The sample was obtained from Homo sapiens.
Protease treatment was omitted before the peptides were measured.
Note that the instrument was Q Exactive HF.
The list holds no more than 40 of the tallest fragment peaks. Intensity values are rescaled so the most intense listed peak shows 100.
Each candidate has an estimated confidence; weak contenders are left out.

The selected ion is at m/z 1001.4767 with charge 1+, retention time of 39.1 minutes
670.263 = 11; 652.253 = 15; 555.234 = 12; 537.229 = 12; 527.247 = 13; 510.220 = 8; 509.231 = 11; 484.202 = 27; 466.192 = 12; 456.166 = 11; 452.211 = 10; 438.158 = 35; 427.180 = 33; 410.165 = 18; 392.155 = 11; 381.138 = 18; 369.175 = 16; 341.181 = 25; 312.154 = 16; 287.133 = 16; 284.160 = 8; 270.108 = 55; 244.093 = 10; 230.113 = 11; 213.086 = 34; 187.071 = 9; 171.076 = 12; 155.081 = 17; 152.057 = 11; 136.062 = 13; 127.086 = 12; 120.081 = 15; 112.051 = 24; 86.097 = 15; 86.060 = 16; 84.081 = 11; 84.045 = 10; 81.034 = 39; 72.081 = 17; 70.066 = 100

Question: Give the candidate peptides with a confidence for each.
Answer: GEGPDVDVTL
Confidence in the match: high

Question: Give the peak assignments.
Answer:
- 70.066: Imm-P
- 270.108: int GPD
- 438.158: b5-18
- 427.180: int PDVD
- 72.081: Imm-V
- 312.154: int PDV
- 369.175: int GPDV
- 652.253: b7-18
- 86.097: Imm-L/I
- 537.229: b6-18
- 555.234: b6
- 670.263: b7
- 456.166: b5
- 244.093: b3
- 84.045: Imm-E-18
- 187.071: b2